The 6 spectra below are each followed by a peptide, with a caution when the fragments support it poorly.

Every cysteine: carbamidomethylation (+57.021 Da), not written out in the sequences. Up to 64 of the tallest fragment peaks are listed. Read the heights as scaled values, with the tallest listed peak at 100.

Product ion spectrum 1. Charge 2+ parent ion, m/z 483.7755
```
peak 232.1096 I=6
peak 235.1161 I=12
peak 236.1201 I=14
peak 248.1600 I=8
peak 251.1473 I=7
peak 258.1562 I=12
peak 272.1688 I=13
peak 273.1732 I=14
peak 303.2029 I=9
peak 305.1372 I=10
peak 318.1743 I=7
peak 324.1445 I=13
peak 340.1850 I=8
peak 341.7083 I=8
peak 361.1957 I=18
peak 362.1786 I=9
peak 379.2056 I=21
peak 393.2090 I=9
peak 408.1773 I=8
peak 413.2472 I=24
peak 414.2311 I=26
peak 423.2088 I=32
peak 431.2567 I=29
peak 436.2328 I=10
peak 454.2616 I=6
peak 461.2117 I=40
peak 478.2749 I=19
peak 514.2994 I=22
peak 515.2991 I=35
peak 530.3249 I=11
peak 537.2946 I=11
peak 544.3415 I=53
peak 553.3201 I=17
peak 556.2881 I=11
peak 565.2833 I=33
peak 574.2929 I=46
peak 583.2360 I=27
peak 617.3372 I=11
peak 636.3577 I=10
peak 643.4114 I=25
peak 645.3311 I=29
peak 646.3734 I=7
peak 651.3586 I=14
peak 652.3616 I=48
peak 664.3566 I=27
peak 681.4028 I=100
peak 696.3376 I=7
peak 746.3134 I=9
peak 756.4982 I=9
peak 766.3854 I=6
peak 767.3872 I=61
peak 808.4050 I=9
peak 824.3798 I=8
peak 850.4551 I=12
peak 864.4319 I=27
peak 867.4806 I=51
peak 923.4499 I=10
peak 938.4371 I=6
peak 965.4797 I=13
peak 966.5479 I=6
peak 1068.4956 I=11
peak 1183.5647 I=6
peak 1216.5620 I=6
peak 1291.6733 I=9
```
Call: VWHIQVGK, probability 99%
Mass error: -8.5 ppm
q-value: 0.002
Protein match: CUB and zona pellucida-like domain-containing protein 1 (Cuzd1, P70412)
Taxon: Mus musculus
Precursor neutral mass: 965.536 Da
Assigned peaks:
```
peak 232.1096 I=6 (n/a)
peak 235.1161 I=12 (n/a)
peak 236.1201 I=14 (n/a)
peak 248.1600 I=8 (n/a)
peak 251.1473 I=7 (n/a)
peak 258.1562 I=12 (a2)
peak 272.1688 I=13 (n/a)
peak 273.1732 I=14 (n/a)
peak 303.2029 I=9 (y3)
peak 305.1372 I=10 (n/a)
peak 318.1743 I=7 (n/a)
peak 324.1445 I=13 (n/a)
peak 340.1850 I=8 (n/a)
peak 341.7083 I=8 (n/a)
peak 361.1957 I=18 (n/a)
peak 362.1786 I=9 (n/a)
peak 379.2056 I=21 (int(HIQ))
peak 393.2090 I=9 (n/a)
peak 408.1773 I=8 (n/a)
peak 413.2472 I=24 (y4-H2O)
peak 414.2311 I=26 (y4-NH3)
peak 423.2088 I=32 (b3)
peak 431.2567 I=29 (y4)
peak 436.2328 I=10 (n/a)
peak 454.2616 I=6 (n/a)
peak 461.2117 I=40 (n/a)
peak 478.2749 I=19 (int(HIQV))
peak 514.2994 I=22 (n/a)
peak 515.2991 I=35 (n/a)
peak 530.3249 I=11 (n/a)
peak 537.2946 I=11 (n/a)
peak 544.3415 I=53 (y5)
peak 553.3201 I=17 (n/a)
peak 556.2881 I=11 (n/a)
peak 565.2833 I=33 (int(WHIQ))
peak 574.2929 I=46 (n/a)
peak 583.2360 I=27 (n/a)
peak 617.3372 I=11 (n/a)
peak 636.3577 I=10 (a5)
peak 643.4114 I=25 (n/a)
peak 645.3311 I=29 (n/a)
peak 646.3734 I=7 (n/a)
peak 651.3586 I=14 (n/a)
peak 652.3616 I=48 (n/a)
peak 664.3566 I=27 (b5)
peak 681.4028 I=100 (y6)
peak 696.3376 I=7 (n/a)
peak 746.3134 I=9 (n/a)
peak 756.4982 I=9 (n/a)
peak 766.3854 I=6 (n/a)
peak 767.3872 I=61 (n/a)
peak 808.4050 I=9 (n/a)
peak 824.3798 I=8 (n/a)
peak 850.4551 I=12 (y7-NH3)
peak 864.4319 I=27 (n/a)
peak 867.4806 I=51 (y7)
peak 923.4499 I=10 (n/a)
peak 938.4371 I=6 (n/a)
peak 965.4797 I=13 (n/a)
peak 966.5479 I=6 (p)
peak 1068.4956 I=11 (n/a)
peak 1183.5647 I=6 (n/a)
peak 1216.5620 I=6 (n/a)
peak 1291.6733 I=9 (n/a)
```

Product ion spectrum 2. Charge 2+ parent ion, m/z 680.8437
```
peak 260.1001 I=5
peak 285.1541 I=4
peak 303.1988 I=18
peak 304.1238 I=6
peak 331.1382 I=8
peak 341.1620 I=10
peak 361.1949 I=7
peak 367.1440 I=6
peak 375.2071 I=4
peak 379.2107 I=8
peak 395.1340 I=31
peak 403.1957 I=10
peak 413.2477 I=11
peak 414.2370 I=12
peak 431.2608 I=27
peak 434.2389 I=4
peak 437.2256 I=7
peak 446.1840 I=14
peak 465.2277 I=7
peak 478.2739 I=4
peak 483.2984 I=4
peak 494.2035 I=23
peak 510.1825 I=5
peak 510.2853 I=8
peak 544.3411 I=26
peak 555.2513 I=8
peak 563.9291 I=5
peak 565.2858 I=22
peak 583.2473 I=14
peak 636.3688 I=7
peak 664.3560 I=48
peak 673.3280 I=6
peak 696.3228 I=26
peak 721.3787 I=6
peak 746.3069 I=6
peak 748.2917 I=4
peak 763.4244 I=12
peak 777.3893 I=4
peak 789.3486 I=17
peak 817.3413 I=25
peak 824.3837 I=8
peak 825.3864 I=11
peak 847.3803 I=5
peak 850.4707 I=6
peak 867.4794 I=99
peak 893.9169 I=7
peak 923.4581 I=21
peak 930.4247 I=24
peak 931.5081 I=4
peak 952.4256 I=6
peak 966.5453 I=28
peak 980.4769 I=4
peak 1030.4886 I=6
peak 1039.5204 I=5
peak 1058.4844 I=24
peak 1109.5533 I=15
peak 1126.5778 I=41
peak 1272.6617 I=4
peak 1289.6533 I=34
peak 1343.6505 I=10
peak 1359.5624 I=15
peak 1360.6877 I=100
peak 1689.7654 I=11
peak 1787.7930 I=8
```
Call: AYCVWHIQVGK, probability 99%
Mass error: -2.2 ppm
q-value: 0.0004
Protein match: CUB and zona pellucida-like domain-containing protein 1 (Cuzd1, P70412)
Taxon: Mus musculus
Precursor neutral mass: 1359.673 Da
Assigned peaks:
```
peak 260.1001 I=5 (n/a)
peak 285.1541 I=4 (int(QVG))
peak 303.1988 I=18 (y3)
peak 304.1238 I=6 (n/a)
peak 331.1382 I=8 (n/a)
peak 341.1620 I=10 (n/a)
peak 361.1949 I=7 (n/a)
peak 367.1440 I=6 (a3)
peak 375.2071 I=4 (n/a)
peak 379.2107 I=8 (n/a)
peak 395.1340 I=31 (b3)
peak 403.1957 I=10 (n/a)
peak 413.2477 I=11 (y4-H2O)
peak 414.2370 I=12 (y4-NH3)
peak 431.2608 I=27 (y4)
peak 434.2389 I=4 (y7²⁺)
peak 437.2256 I=7 (int(WHI))
peak 446.1840 I=14 (int(CVW))
peak 465.2277 I=7 (n/a)
peak 478.2739 I=4 (int(HIQV))
peak 483.2984 I=4 (n/a)
peak 494.2035 I=23 (b4)
peak 510.1825 I=5 (n/a)
peak 510.2853 I=8 (n/a)
peak 544.3411 I=26 (y5)
peak 555.2513 I=8 (n/a)
peak 563.9291 I=5 (n/a)
peak 565.2858 I=22 (int(WHIQ))
peak 583.2473 I=14 (n/a)
peak 636.3688 I=7 (n/a)
peak 664.3560 I=48 (n/a)
peak 673.3280 I=6 (n/a)
peak 696.3228 I=26 (n/a)
peak 721.3787 I=6 (n/a)
peak 746.3069 I=6 (n/a)
peak 748.2917 I=4 (n/a)
peak 763.4244 I=12 (n/a)
peak 777.3893 I=4 (n/a)
peak 789.3486 I=17 (a6)
peak 817.3413 I=25 (b6)
peak 824.3837 I=8 (n/a)
peak 825.3864 I=11 (n/a)
peak 847.3803 I=5 (n/a)
peak 850.4707 I=6 (n/a)
peak 867.4794 I=99 (y7)
peak 893.9169 I=7 (n/a)
peak 923.4581 I=21 (n/a)
peak 930.4247 I=24 (b7)
peak 931.5081 I=4 (n/a)
peak 952.4256 I=6 (n/a)
peak 966.5453 I=28 (y8)
peak 980.4769 I=4 (n/a)
peak 1030.4886 I=6 (a8)
peak 1039.5204 I=5 (n/a)
peak 1058.4844 I=24 (b8)
peak 1109.5533 I=15 (y9-NH3)
peak 1126.5778 I=41 (y9)
peak 1272.6617 I=4 (n/a)
peak 1289.6533 I=34 (y10)
peak 1343.6505 I=10 (n/a)
peak 1359.5624 I=15 (n/a)
peak 1360.6877 I=100 (n/a)
peak 1689.7654 I=11 (n/a)
peak 1787.7930 I=8 (n/a)
```

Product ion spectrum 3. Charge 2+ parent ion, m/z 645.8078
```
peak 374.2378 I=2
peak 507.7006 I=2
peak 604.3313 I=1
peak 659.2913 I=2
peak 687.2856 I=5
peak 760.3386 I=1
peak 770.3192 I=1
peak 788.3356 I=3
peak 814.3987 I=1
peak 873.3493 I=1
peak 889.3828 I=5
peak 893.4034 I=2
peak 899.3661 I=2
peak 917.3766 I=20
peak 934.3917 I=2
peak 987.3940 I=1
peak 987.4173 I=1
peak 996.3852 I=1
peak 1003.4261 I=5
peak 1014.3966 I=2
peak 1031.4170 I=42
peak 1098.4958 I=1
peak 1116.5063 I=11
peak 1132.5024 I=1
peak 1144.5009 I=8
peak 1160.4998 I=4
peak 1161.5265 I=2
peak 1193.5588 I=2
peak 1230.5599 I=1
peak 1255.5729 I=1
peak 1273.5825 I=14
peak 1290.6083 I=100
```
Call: PGSRCETENIK, probability 99%
Mass error: -1.8 ppm
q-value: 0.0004
Protein match: CUB and zona pellucida-like domain-containing protein 1 (Cuzd1, P70412)
Taxon: Mus musculus
Precursor neutral mass: 1289.601 Da
Assigned peaks:
```
peak 374.2378 I=2 (y3)
peak 507.7006 I=2 (b9-NH3²⁺)
peak 604.3313 I=1 (y5)
peak 659.2913 I=2 (a6)
peak 687.2856 I=5 (b6)
peak 760.3386 I=1 (a7)
peak 770.3192 I=1 (b7-H2O)
peak 788.3356 I=3 (b7)
peak 814.3987 I=1 (n/a)
peak 873.3493 I=1 (n/a)
peak 889.3828 I=5 (a8)
peak 893.4034 I=2 (y7)
peak 899.3661 I=2 (b8-H2O)
peak 917.3766 I=20 (b8)
peak 934.3917 I=2 (n/a)
peak 987.3940 I=1 (n/a)
peak 987.4173 I=1 (n/a)
peak 996.3852 I=1 (n/a)
peak 1003.4261 I=5 (a9)
peak 1014.3966 I=2 (b9-NH3)
peak 1031.4170 I=42 (b9)
peak 1098.4958 I=1 (n/a)
peak 1116.5063 I=11 (a10)
peak 1132.5024 I=1 (n/a)
peak 1144.5009 I=8 (b10)
peak 1160.4998 I=4 (n/a)
peak 1161.5265 I=2 (n/a)
peak 1193.5588 I=2 (y10)
peak 1230.5599 I=1 (n/a)
peak 1255.5729 I=1 (n/a)
peak 1273.5825 I=14 (n/a)
peak 1290.6083 I=100 (p)
```

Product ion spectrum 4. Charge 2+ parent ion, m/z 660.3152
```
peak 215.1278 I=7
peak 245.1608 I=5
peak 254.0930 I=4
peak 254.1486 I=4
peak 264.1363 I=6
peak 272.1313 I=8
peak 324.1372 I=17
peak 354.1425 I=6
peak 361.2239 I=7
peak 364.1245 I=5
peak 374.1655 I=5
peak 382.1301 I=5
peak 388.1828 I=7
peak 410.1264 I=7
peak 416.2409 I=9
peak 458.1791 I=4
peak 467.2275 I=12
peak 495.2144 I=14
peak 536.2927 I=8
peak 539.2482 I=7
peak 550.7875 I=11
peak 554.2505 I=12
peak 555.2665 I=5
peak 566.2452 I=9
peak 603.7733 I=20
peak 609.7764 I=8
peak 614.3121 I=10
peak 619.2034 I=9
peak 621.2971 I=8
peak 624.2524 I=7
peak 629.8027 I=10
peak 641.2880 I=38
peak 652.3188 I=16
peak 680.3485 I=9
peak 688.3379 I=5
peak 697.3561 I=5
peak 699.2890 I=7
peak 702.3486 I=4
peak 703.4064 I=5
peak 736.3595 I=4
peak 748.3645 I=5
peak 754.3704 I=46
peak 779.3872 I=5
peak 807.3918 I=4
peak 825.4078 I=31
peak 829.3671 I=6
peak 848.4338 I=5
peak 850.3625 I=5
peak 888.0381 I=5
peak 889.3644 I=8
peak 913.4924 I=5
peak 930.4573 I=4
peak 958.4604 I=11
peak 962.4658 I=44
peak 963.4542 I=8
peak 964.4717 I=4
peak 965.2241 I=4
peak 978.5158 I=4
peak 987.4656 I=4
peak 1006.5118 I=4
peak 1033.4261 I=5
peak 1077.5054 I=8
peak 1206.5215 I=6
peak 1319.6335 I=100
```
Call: IEDHAISYTN[Deamidated]R, probability 75%; or none of these, probability 25%
Precursor neutral mass: 1318.616 Da
Assigned peaks:
```
peak 215.1278 I=7 (n/a)
peak 245.1608 I=5 (n/a)
peak 254.0930 I=4 (n/a)
peak 254.1486 I=4 (n/a)
peak 264.1363 I=6 (n/a)
peak 272.1313 I=8 (n/a)
peak 324.1372 I=17 (n/a)
peak 354.1425 I=6 (n/a)
peak 361.2239 I=7 (n/a)
peak 364.1245 I=5 (n/a)
peak 374.1655 I=5 (y3-NH3)
peak 382.1301 I=5 (n/a)
peak 388.1828 I=7 (n/a)
peak 410.1264 I=7 (n/a)
peak 416.2409 I=9 (n/a)
peak 458.1791 I=4 (n/a)
peak 467.2275 I=12 (n/a)
peak 495.2144 I=14 (b4)
peak 536.2927 I=8 (n/a)
peak 539.2482 I=7 (y9²⁺)
peak 550.7875 I=11 (n/a)
peak 554.2505 I=12 (y4)
peak 555.2665 I=5 (n/a)
peak 566.2452 I=9 (n/a)
peak 603.7733 I=20 (y10²⁺)
peak 609.7764 I=8 (n/a)
peak 614.3121 I=10 (n/a)
peak 619.2034 I=9 (n/a)
peak 621.2971 I=8 (n/a)
peak 624.2524 I=7 (y5-NH3)
peak 629.8027 I=10 (n/a)
peak 641.2880 I=38 (y5)
peak 652.3188 I=16 (n/a)
peak 680.3485 I=9 (n/a)
peak 688.3379 I=5 (n/a)
peak 697.3561 I=5 (n/a)
peak 699.2890 I=7 (n/a)
peak 702.3486 I=4 (n/a)
peak 703.4064 I=5 (n/a)
peak 736.3595 I=4 (y6-H2O)
peak 748.3645 I=5 (b7-H2O)
peak 754.3704 I=46 (y6)
peak 779.3872 I=5 (n/a)
peak 807.3918 I=4 (y7-H2O)
peak 825.4078 I=31 (y7)
peak 829.3671 I=6 (n/a)
peak 848.4338 I=5 (n/a)
peak 850.3625 I=5 (n/a)
peak 888.0381 I=5 (n/a)
peak 889.3644 I=8 (n/a)
peak 913.4924 I=5 (n/a)
peak 930.4573 I=4 (n/a)
peak 958.4604 I=11 (n/a)
peak 962.4658 I=44 (y8)
peak 963.4542 I=8 (n/a)
peak 964.4717 I=4 (n/a)
peak 965.2241 I=4 (n/a)
peak 978.5158 I=4 (n/a)
peak 987.4656 I=4 (n/a)
peak 1006.5118 I=4 (n/a)
peak 1033.4261 I=5 (n/a)
peak 1077.5054 I=8 (y9)
peak 1206.5215 I=6 (y10)
peak 1319.6335 I=100 (n/a)
```

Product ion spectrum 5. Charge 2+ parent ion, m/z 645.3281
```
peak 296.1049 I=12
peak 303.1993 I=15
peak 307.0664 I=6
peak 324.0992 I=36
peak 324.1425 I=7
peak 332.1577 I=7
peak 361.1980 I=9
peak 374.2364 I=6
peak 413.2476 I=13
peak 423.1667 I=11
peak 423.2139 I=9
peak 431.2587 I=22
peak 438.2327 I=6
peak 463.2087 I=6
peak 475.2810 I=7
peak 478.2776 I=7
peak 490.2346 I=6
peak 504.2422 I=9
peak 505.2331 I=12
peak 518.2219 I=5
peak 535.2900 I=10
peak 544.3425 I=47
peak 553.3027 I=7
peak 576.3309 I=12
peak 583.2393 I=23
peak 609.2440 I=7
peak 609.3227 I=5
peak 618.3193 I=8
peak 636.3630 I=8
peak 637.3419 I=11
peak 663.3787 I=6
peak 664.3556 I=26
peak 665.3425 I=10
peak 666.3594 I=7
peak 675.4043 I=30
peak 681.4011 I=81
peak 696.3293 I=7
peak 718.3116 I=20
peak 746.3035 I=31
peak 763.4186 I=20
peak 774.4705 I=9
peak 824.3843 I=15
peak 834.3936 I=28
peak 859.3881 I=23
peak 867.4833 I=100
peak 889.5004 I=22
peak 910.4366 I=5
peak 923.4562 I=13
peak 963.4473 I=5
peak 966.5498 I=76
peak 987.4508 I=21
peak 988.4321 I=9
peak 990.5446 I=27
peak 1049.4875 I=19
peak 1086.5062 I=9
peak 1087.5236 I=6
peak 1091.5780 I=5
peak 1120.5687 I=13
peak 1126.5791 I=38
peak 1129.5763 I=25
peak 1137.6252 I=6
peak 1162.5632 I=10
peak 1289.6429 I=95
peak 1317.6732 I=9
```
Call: YCVWHIQVGK, probability 99%
Mass error: +2.3 ppm
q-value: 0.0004
Protein match: CUB and zona pellucida-like domain-containing protein 1 (Cuzd1, P70412)
Taxon: Mus musculus
Precursor neutral mass: 1288.642 Da
Assigned peaks:
```
peak 296.1049 I=12 (a2)
peak 303.1993 I=15 (y3)
peak 307.0664 I=6 (n/a)
peak 324.0992 I=36 (b2)
peak 324.1425 I=7 (int(WH))
peak 332.1577 I=7 (n/a)
peak 361.1980 I=9 (n/a)
peak 374.2364 I=6 (n/a)
peak 413.2476 I=13 (y4-H2O)
peak 423.1667 I=11 (b3)
peak 423.2139 I=9 (int(VWH))
peak 431.2587 I=22 (y4)
peak 438.2327 I=6 (n/a)
peak 463.2087 I=6 (n/a)
peak 475.2810 I=7 (n/a)
peak 478.2776 I=7 (int(HIQV))
peak 490.2346 I=6 (n/a)
peak 504.2422 I=9 (n/a)
peak 505.2331 I=12 (n/a)
peak 518.2219 I=5 (n/a)
peak 535.2900 I=10 (n/a)
peak 544.3425 I=47 (y5)
peak 553.3027 I=7 (n/a)
peak 576.3309 I=12 (n/a)
peak 583.2393 I=23 (int(CVWH))
peak 609.2440 I=7 (b4)
peak 609.3227 I=5 (n/a)
peak 618.3193 I=8 (n/a)
peak 636.3630 I=8 (n/a)
peak 637.3419 I=11 (n/a)
peak 663.3787 I=6 (n/a)
peak 664.3556 I=26 (n/a)
peak 665.3425 I=10 (n/a)
peak 666.3594 I=7 (n/a)
peak 675.4043 I=30 (n/a)
peak 681.4011 I=81 (y6)
peak 696.3293 I=7 (n/a)
peak 718.3116 I=20 (a5)
peak 746.3035 I=31 (b5)
peak 763.4186 I=20 (n/a)
peak 774.4705 I=9 (n/a)
peak 824.3843 I=15 (n/a)
peak 834.3936 I=28 (n/a)
peak 859.3881 I=23 (b6)
peak 867.4833 I=100 (y7)
peak 889.5004 I=22 (n/a)
peak 910.4366 I=5 (n/a)
peak 923.4562 I=13 (n/a)
peak 963.4473 I=5 (n/a)
peak 966.5498 I=76 (y8)
peak 987.4508 I=21 (b7)
peak 988.4321 I=9 (n/a)
peak 990.5446 I=27 (n/a)
peak 1049.4875 I=19 (n/a)
peak 1086.5062 I=9 (b8)
peak 1087.5236 I=6 (n/a)
peak 1091.5780 I=5 (n/a)
peak 1120.5687 I=13 (n/a)
peak 1126.5791 I=38 (y9)
peak 1129.5763 I=25 (n/a)
peak 1137.6252 I=6 (n/a)
peak 1162.5632 I=10 (n/a)
peak 1289.6429 I=95 (p)
peak 1317.6732 I=9 (n/a)
```

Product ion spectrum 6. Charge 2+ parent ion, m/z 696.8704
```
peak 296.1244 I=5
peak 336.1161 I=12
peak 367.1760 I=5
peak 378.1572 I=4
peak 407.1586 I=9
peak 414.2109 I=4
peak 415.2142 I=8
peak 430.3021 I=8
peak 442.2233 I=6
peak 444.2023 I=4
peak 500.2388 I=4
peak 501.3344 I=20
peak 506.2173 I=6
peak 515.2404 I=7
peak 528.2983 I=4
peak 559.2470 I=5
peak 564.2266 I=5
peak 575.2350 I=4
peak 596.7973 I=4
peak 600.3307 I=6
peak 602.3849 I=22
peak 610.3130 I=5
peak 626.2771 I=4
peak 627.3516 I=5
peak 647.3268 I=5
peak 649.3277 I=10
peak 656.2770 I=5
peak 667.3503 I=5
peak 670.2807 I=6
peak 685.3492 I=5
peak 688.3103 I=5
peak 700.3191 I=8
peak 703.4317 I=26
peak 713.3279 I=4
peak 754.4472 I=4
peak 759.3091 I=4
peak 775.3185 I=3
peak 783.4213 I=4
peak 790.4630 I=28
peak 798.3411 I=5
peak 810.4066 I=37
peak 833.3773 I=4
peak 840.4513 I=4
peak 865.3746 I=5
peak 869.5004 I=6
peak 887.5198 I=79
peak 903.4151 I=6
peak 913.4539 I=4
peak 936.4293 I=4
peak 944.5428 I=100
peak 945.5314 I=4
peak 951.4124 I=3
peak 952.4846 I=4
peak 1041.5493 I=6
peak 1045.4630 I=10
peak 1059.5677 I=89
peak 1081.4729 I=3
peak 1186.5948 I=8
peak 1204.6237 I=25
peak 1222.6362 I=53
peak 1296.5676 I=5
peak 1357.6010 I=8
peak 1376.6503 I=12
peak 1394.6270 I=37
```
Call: AVYDGPSTTAGLLK, probability 99%
Mass error: -2.4 ppm
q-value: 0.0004
Protein match: CUB and zona pellucida-like domain-containing protein 1 (Cuzd1, P70412)
Taxon: Mus musculus
Precursor neutral mass: 1391.726 Da
Assigned peaks:
```
peak 296.1244 I=5 (n/a)
peak 336.1161 I=12 (int(YDG))
peak 367.1760 I=5 (n/a)
peak 378.1572 I=4 (n/a)
peak 407.1586 I=9 (n/a)
peak 414.2109 I=4 (n/a)
peak 415.2142 I=8 (n/a)
peak 430.3021 I=8 (y4)
peak 442.2233 I=6 (n/a)
peak 444.2023 I=4 (n/a)
peak 500.2388 I=4 (n/a)
peak 501.3344 I=20 (y5)
peak 506.2173 I=6 (b5)
peak 515.2404 I=7 (n/a)
peak 528.2983 I=4 (n/a)
peak 559.2470 I=5 (n/a)
peak 564.2266 I=5 (n/a)
peak 575.2350 I=4 (n/a)
peak 596.7973 I=4 (n/a)
peak 600.3307 I=6 (n/a)
peak 602.3849 I=22 (y6)
peak 610.3130 I=5 (n/a)
peak 626.2771 I=4 (n/a)
peak 627.3516 I=5 (n/a)
peak 647.3268 I=5 (n/a)
peak 649.3277 I=10 (n/a)
peak 656.2770 I=5 (n/a)
peak 667.3503 I=5 (n/a)
peak 670.2807 I=6 (n/a)
peak 685.3492 I=5 (n/a)
peak 688.3103 I=5 (n/a)
peak 700.3191 I=8 (n/a)
peak 703.4317 I=26 (y7)
peak 713.3279 I=4 (n/a)
peak 754.4472 I=4 (n/a)
peak 759.3091 I=4 (n/a)
peak 775.3185 I=3 (n/a)
peak 783.4213 I=4 (n/a)
peak 790.4630 I=28 (y8)
peak 798.3411 I=5 (n/a)
peak 810.4066 I=37 (n/a)
peak 833.3773 I=4 (n/a)
peak 840.4513 I=4 (n/a)
peak 865.3746 I=5 (n/a)
peak 869.5004 I=6 (y9-H2O)
peak 887.5198 I=79 (y9)
peak 903.4151 I=6 (n/a)
peak 913.4539 I=4 (n/a)
peak 936.4293 I=4 (n/a)
peak 944.5428 I=100 (y10)
peak 945.5314 I=4 (n/a)
peak 951.4124 I=3 (n/a)
peak 952.4846 I=4 (n/a)
peak 1041.5493 I=6 (y11-H2O)
peak 1045.4630 I=10 (n/a)
peak 1059.5677 I=89 (y11)
peak 1081.4729 I=3 (n/a)
peak 1186.5948 I=8 (n/a)
peak 1204.6237 I=25 (y12-H2O)
peak 1222.6362 I=53 (y12)
peak 1296.5676 I=5 (n/a)
peak 1357.6010 I=8 (n/a)
peak 1376.6503 I=12 (n/a)
peak 1394.6270 I=37 (n/a)
```

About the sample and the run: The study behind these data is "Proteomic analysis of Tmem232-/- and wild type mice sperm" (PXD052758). Organism(s): Mus musculus. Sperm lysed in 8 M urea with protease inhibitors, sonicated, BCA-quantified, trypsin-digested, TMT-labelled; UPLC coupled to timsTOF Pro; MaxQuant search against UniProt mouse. Proteolysis was carried out with trypsin. MS instrument: timsTOF Pro. Where isotope peaks gave a fragment's charge, it was converted to its singly charged m/z.